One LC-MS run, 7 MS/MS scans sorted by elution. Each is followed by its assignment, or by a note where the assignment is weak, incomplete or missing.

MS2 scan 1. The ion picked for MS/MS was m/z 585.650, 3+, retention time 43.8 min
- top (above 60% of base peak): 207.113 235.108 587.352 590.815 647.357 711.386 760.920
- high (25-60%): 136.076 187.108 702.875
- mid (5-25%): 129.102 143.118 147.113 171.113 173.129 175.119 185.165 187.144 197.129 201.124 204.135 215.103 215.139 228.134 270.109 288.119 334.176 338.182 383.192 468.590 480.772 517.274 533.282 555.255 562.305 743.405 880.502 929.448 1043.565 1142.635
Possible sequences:
1) SFVQLGYATVRPNFR	99%
Backbone bonds with an ion: 8 of 14; Neutral mass: 1753.928 Da
Ion assignments:
136.08 imm(Y)
143.12 internal LG-CO
171.11 internal LG
173.13 internal TV-CO
175.12 y1
201.12 internal TV
207.11 a2
228.13 internal VQ
235.11 b2
334.18 b3
480.77 y8²⁺
533.28 y4
562.31 y9²⁺
590.82 y10²⁺
647.36 y11²⁺
702.88 y12-NH3²⁺
711.39 y12²⁺
760.92 y13²⁺

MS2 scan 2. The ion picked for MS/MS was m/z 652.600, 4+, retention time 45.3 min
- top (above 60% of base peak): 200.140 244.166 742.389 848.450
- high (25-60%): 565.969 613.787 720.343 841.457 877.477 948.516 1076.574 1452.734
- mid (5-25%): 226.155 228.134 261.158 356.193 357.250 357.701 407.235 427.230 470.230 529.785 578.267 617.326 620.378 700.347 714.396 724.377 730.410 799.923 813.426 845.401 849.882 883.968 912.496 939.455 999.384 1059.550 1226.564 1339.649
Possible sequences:
1) FTVHSGLVAPLDRENVDTDAIIPK	90%
Backbone bonds with an ion: 6 of 23; Neutral mass: 2606.371 Da
Ion assignments:
226.16 y2-H2O
244.17 y2
357.25 y3
565.97 y15³⁺
714.40 a7
724.38 b7-H2O
742.39 b7
799.92 y14²⁺
841.46 b8
848.45 y15²⁺
883.97 y16²⁺
912.50 b9
Likely also present: NIQAFIDIQNK (2+), giving b2 228.13, y2 261.16, b3 356.19, b4 427.23, y5 617.33, y6 730.41, y7 877.48, y8 948.52, y9 1076.57

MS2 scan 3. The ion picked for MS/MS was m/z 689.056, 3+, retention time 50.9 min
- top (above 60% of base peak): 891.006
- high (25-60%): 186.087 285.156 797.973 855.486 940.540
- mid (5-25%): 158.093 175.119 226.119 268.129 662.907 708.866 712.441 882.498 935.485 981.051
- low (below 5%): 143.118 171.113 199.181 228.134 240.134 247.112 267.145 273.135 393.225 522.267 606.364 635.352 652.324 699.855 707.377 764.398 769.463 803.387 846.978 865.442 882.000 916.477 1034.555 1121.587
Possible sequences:
1) NAVADGNVINIEAVGIALRR	90%
Backbone bonds with an ion: 9 of 19; Neutral mass: 2064.146 Da
Ion assignments:
143.12 internal AV-CO
158.09 a2
171.11 internal AV
175.12 y1
186.09 b2
228.13 internal IN
267.15 b3-H2O
268.13 b3-NH3
285.16 b3
606.36 y11²⁺
662.91 y12²⁺
712.44 y13²⁺
769.46 y14²⁺
797.97 y15²⁺
846.98 y16-NH3²⁺
855.49 y16²⁺
882.00 y17-H2O²⁺
882.50 y17-NH3²⁺
891.01 y17²⁺
940.54 y18²⁺

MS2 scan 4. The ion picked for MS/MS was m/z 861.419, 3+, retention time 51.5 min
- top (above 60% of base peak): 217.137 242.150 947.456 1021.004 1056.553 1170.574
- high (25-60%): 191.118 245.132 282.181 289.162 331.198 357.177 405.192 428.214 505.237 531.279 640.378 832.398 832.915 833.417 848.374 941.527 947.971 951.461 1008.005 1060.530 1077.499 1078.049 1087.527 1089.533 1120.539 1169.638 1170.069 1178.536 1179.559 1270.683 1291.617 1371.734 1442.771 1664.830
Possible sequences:
1) AFWYIDTHAGAGLYALDHAYAQK	60%
Neutral mass: 2581.235 Da
Ion assignments:
191.12 a2
405.19 b3
832.40 y7
951.46 y18²⁺
1008.01 y19²⁺
1089.53 y20²⁺

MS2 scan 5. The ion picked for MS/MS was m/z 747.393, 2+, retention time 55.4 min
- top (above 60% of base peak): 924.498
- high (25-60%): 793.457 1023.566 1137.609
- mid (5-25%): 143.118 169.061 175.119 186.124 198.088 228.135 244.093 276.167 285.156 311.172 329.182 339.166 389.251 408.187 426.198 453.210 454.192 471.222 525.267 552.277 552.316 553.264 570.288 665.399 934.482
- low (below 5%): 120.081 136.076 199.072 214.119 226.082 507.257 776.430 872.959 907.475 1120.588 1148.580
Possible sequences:
1) EGGLNVMQLYLTR	99%
Backbone bonds with an ion: 10 of 12; Neutral mass: 1492.771 Da
Ion assignments:
136.08 imm(Y)
169.06 b2-H2O
175.12 y1
186.12 internal NV-CO
214.12 internal NV
226.08 b3-H2O
228.14 internal LN
244.09 b3
276.17 y2
285.16 internal GLN
339.17 b4-H2O
389.25 y3
453.21 b5-H2O
454.19 b5-NH3
471.22 b5
552.28 b6-H2O
552.32 y4
553.26 b6-NH3
570.29 b6
665.40 y5
776.43 y6-NH3
793.46 y6
907.48 y7-NH3
924.50 y7
1023.57 y8
1120.59 y9-NH3
1137.61 y9

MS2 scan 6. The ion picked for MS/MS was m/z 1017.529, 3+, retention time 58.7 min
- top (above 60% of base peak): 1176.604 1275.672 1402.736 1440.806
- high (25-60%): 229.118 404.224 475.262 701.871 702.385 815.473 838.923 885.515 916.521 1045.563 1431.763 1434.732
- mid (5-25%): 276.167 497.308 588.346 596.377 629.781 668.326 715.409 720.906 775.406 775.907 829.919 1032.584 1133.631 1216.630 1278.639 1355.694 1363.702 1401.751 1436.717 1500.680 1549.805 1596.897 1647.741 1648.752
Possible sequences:
1) EVLPVQVHGDAAFAGQGVVMETLNLAQTR	99%
Backbone bonds with an ion: 16 of 28; Neutral mass: 3049.565 Da
Ion assignments:
229.12 b2
276.17 y2
404.22 y3
475.26 y4
588.35 y5
702.39 y6
815.47 y7
829.92 b17-H2O²⁺
838.92 b17²⁺
916.52 y8
1045.56 y9
1176.60 y10
1216.63 b12
1275.67 y11
1363.70 b13
1402.74 y27-H2O²⁺
1431.76 y13
1434.73 b14
Likely also present: VHGLSGVM(ox)QGEM(ox)LEFPGNTFGLALNLER (3+), giving y6 715.41, y8 885.52, y9 1032.58, y10 1133.63, y13 1401.75, b14 1500.68, b15 1647.74

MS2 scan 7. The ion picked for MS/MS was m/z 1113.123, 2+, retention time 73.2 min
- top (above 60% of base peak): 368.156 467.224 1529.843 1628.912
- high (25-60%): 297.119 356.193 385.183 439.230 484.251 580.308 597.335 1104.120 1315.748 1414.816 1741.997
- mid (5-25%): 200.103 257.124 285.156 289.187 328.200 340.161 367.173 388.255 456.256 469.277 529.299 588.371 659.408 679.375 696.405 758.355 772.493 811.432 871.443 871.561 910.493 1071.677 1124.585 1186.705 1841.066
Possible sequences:
1) QAGGAVLVDVEDTVVLATVVAAK	99%
Backbone bonds with an ion: 16 of 22; Neutral mass: 2224.231 Da
Ion assignments:
200.10 b2
257.12 b3
285.16 internal GGAV
289.19 y3
297.12 b4-NH3
367.17 b5-H2O
368.16 b5-NH3
385.18 b5
388.26 y4
456.26 a6
467.22 b6-NH3
484.25 b6
580.31 b7-NH3
588.37 y6
597.34 b7
659.41 y7
679.38 b8-NH3
696.41 b8
772.49 y8
811.43 b9
871.56 y9
910.49 b10
1071.68 y11
1104.12 prec-H2O²⁺
1186.71 y12
1315.75 y13
1414.82 y14
1529.84 y15
1628.91 y16
1742.00 y17
1841.07 y18

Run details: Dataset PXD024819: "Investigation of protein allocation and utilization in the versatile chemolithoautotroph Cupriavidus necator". Organism of origin: Cupriavidus necator H16. Sample conditions: strain: H16 (DSM 428); genome: GCA_000009285.2; material: whole cells; setting: chemostat steady state; medium: minimal medium, ammonium limitation (fructose carbon source); dilution rate: 0.25 per hour. Cleaved with trypsin. Which instrument and fragmentation? Q Exactive HF and HCD.